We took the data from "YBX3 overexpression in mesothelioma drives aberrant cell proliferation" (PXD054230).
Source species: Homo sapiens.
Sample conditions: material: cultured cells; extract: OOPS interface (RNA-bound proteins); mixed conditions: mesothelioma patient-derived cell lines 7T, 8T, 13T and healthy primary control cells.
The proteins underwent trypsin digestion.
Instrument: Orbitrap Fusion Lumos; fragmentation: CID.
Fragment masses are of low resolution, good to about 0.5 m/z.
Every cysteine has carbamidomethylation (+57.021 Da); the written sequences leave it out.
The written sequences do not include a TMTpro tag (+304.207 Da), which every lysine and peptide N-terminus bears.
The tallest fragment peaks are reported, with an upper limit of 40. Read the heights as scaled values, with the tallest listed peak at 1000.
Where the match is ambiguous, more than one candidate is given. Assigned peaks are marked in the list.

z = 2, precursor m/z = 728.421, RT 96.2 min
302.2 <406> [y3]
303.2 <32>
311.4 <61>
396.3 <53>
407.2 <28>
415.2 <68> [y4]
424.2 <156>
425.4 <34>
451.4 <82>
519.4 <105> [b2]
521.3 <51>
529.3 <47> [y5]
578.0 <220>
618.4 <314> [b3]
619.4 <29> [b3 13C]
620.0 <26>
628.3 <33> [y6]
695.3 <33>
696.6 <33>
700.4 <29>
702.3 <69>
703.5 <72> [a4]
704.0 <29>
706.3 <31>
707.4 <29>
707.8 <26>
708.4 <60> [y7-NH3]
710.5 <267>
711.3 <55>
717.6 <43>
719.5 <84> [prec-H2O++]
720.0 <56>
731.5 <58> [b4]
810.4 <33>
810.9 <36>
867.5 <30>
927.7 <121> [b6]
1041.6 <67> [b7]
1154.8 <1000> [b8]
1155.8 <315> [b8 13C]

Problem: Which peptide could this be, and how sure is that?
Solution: VDVIPVNLPGE [near certain]

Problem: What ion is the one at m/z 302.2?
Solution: m/z: 302.2 | Ion: y3 | Description: the last 3 residues (PGE), charge 1+

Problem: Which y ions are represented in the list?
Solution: y3, y4, y5 and y6.